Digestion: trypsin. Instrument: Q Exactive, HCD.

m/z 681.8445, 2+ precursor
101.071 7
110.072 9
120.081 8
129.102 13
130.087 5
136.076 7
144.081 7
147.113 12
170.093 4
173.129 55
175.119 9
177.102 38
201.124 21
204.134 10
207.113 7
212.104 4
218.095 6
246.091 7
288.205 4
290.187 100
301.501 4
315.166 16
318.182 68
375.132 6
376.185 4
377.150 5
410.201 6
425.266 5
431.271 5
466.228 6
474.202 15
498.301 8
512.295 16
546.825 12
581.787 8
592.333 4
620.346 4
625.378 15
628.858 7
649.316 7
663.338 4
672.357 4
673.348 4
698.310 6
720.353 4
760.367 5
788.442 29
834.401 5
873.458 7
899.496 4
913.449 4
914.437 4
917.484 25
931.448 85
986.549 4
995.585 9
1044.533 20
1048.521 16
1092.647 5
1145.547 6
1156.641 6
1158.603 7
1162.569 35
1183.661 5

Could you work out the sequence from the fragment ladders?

The neutral mass calculated from the precursor m/z 681.8445 and charge 2+ is 1361.674 Da.

In the y series, reading runs from the C-terminus and begins at water plus a proton (19.018):
y1 175.119: +156.101 = R
y2 288.205: +113.086 = L/I
y3 425.266: +137.061 = H
y4 512.295: +87.029 = S
y5 625.378: +113.083 = L/I
y6 788.442: +163.064 = Y
y7 917.484: +129.042 = E
y8 1048.521: +131.037 = M
y9 1162.569: +114.048 = N
Remaining mass between the last y ion and MH+: 200.11 = a mass that would fit L/I + S, or T + V

b ladder, read from the N-terminal end, beginning with a proton (1.007):
b2 201.124: +200.117 = a mass that would fit L/I + S, or T + V
b3 315.166: +114.042 = N

Putting the steps together: <gap 200.117>NMEYLSHLR. This is not a full sequence. Any L could be I.

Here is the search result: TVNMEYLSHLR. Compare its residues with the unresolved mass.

TV weighs 200.116, for the gap of 200.117.
Total: 1361.676 Da calculated, 1361.674 Da from the precursor.

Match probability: 99%
Annotated peaks: {"110.07": "imm(H)", "136.08": "imm(Y)", "173.13": "a2", "175.12": "y1", "201.12": "b2", "288.21": "y2", "315.17": "b3", "375.13": "internal-NME", "425.27": "y3", "474.20": "internal-VNME", "512.30": "y4", "581.79": "y9²⁺", "625.38": "y5", "788.44": "y6", "917.48": "y7", "1048.52": "y8", "1145.55": "y9-NH3", "1162.57": "y9"}